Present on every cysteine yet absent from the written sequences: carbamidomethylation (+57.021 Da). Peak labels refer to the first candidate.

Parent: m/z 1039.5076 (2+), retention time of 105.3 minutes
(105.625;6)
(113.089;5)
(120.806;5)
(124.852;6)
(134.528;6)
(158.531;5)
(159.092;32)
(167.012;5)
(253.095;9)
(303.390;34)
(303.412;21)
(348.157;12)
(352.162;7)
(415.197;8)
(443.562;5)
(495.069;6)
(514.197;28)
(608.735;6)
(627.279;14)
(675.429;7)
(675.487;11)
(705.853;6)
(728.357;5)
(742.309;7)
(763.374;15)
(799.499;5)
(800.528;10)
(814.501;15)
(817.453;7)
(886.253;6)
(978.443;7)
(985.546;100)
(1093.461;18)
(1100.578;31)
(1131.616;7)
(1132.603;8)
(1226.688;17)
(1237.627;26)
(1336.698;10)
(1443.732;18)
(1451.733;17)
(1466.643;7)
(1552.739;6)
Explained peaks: 817.453 is y7 | 985.546 is y9 +PA | 1100.578 is y10 +D | 1237.627 is y11 +H | 1336.698 is y12 +V | 1451.733 is y13 +D | 514.197 is b4 | 627.279 is b5 +I | 742.309 is b6 +D | 978.443 is b8 +VH | 1093.461 is b9 +D | 253.095 is internal HD | 352.162 is internal DVH | 415.197 is internal WID | 159.092 is imm(W)
Best candidate: TN[Ammonia-loss]EWIDVHDPATNQVVTR
Estimated confidence: unlikely, 35%
Other candidates: -
Measured neutral mass: 2077.001 Da

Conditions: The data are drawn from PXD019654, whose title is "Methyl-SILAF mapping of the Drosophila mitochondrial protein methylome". The origin of the sample is Drosophila melanogaster. The peptides result from digestion with trypsin. Precursor fragmentation: HCD.